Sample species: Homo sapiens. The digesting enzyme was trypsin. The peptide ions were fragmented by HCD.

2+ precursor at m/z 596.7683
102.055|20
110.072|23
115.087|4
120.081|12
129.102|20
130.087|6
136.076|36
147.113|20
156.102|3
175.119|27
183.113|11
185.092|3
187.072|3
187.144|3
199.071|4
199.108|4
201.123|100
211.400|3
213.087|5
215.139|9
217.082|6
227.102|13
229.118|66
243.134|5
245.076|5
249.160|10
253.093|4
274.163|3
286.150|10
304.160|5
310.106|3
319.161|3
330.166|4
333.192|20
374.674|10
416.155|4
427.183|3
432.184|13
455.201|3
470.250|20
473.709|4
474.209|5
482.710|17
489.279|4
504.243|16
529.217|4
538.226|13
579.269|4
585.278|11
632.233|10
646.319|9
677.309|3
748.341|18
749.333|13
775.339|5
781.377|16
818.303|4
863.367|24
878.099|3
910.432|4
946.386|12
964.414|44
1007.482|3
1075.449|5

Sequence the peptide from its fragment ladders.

For precursor m/z 596.7683 and charge 2+: neutral mass 1191.522 Da.

y series, read from the C-terminus, starting from water plus a proton (19.018):
y1 147.113: +128.095 = K
y2 333.192: +186.079 = W
y3 470.250: +137.058 = H
y4 585.278: +115.028 = D
y5 748.341: +163.063 = Y
y6 863.367: +115.026 = possibly D
y7 964.414: +101.047 = T
Whole peptide (MH+) minus the last y ion: 228.12 = possibly D + L/I, or E + V (order not shown)

The b ladder begins at 1.007 (a proton) and is read from the N-terminus:
b2 229.118: +228.111 = possibly D + L/I, or E + V, or M + P (order not shown)
b3 330.166: +101.048 = T

The steps fix [228.111]T[115.026]YDHWK, where a mass stands for residues that they leave open.

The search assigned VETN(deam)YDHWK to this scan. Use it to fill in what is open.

228.111 = VE (calculated 228.111)
115.026 = N(deam) (calculated 115.027)
Its calculated mass is 1191.520 Da, and the precursor gives 1191.522.

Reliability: 99%
Peaks accounted for: 102.055 = immonium E | 110.072 = immonium H | 129.102 = y1-H2O | 130.087 = y1-NH3 | 136.076 = immonium Y | 147.113 = y1 | 199.071 = TN(deam)-H2O internal | 201.123 = a2 | 217.082 = TN(deam) internal | 229.118 = b2 | 253.093 = DH internal | 330.166 = b3 | 333.192 = y2 | 374.674 = y5 2+ | 416.155 = YDH internal | 427.183 = b4-H2O | 432.184 = y6 2+ | 470.250 = y3 | 473.709 = y7-H2O 2+ | 482.710 = y7 2+ | 538.226 = y8-H2O 2+ | 585.278 = y4 | 748.341 = y5 | 863.367 = y6 | 964.414 = y7 | 1075.449 = y8-H2O